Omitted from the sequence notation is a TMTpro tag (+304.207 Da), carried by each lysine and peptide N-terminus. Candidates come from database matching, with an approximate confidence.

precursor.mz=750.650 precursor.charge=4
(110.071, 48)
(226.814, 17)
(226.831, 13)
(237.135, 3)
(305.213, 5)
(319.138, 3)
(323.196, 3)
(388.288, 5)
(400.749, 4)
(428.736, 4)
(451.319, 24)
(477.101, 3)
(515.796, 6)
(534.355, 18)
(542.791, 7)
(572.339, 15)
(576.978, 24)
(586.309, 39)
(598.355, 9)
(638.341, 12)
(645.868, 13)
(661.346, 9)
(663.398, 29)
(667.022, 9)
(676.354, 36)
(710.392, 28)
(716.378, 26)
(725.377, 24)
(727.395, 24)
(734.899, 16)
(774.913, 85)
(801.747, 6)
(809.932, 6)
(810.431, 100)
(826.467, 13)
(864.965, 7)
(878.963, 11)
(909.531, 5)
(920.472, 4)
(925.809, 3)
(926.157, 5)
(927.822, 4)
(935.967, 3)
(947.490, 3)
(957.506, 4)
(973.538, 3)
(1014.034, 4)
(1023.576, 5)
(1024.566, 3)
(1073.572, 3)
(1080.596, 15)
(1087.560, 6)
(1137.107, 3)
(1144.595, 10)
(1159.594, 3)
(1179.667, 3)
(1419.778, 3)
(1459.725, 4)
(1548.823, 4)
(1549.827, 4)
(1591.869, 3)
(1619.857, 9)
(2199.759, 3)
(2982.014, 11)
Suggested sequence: LRPETEIFEEAHVGNFVEM(+15.99)K
Confidence: 99%
Alternatives: -
Formula: C122[13C]14H213N29[15N]4O40S
Share of listed intensity explained: 75%
Bond coverage: 15 of 19
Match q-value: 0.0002
Organism: Bdellovibrio bacteriovorus
Labelled peaks: immonium H 110.071, internal-HV 237.135, whole tag 305.213, internal-GNF 319.138, b4^2 400.749, y1 451.319, b6^2 515.796, y2-CH4SO 534.355, b7^2 572.339, b12^3 586.309, y2 598.355, b14^3 638.341, b8^2 645.868, y3-CH4SO 663.398, b15^3 676.354, b9^2 710.392, b16^3 725.377, y3 727.395, b10^2 774.913, b11^2 810.431, y4 826.467, b12^2 878.963, y5-CH4SO 909.531, y5 973.538, b15^2 1014.034, y6-CH4SO 1023.576, y7-CH4SO 1080.596, b17^2 1137.107, y7 1144.595, y8-CH4SO 1179.667, b9 1419.778, b10 1548.823, b10 M+1 1549.827, a11 1591.869, b11 1619.857

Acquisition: Sample organism: Bdellovibrio bacteriovorus HD100. The sample: strain: HD100 and K-12 MG1655; material: cell pellet; genotype: wild type; medium: Ca/HEPES buffer. Enzymatic digestion was performed using trypsin. Acquisition was done on Orbitrap Fusion Lumos.